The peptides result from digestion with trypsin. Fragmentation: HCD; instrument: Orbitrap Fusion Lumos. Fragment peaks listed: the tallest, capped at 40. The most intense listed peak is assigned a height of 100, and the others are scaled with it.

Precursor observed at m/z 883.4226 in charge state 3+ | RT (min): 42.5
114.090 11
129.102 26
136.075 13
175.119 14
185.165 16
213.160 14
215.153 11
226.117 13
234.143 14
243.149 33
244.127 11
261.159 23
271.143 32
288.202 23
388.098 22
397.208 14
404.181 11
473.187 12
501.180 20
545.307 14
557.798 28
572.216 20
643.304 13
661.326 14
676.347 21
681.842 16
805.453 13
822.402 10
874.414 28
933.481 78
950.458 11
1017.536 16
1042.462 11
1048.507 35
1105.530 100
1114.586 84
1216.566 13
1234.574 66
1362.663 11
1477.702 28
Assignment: TDNAEWSIQGM[Oxidation]TALPPDIERPYK
Chance of being right: 0.60
Lower-ranked matches: none
Interpreted peaks:
805.453,y6
1017.536,y8
1114.586,y9
557.798,y9²⁺
129.102,y1-H2O
136.075,Imm-Y